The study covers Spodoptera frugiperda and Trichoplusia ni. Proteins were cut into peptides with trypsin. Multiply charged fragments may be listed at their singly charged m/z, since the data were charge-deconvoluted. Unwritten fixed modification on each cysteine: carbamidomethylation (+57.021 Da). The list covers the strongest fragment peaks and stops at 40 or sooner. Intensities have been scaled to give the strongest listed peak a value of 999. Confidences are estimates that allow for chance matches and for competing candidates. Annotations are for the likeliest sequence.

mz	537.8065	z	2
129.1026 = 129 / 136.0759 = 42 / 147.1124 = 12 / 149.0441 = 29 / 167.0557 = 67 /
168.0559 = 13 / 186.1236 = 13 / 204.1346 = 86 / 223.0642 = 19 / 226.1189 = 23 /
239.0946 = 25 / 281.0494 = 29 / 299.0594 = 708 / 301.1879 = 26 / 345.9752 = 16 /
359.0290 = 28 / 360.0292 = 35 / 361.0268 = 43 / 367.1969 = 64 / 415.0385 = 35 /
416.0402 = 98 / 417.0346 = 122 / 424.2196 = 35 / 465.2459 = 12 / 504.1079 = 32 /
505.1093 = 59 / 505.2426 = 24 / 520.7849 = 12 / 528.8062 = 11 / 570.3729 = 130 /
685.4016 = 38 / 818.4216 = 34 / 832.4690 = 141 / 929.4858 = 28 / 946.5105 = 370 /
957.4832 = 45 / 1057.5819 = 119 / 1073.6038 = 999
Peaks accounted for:
- 147.1124: y1+ +K
- 204.1346: y2+ +G
- 301.1879: y3+ +P
- 570.3729: y5+ +LR
- 685.4016: y6+ +D
- 832.4690: y7+ +F
- 946.5105: y8+ +N
- 505.2426: b4+
- 129.1026: y1-H2O+
- 186.1236: y2-H2O+
- 929.4858: y8-NH3+
- 465.2459: y8-NH3++
- 226.1189: b2-NH3+
- 528.8062: precursor-H2O++
First choice: KNFDLRPGK
Match probability: 0.99
Modified residues: none | Theoretical neutral mass: 1073.5982 Da | Mass error: +0.3 ppm | Bond coverage: 7 of 8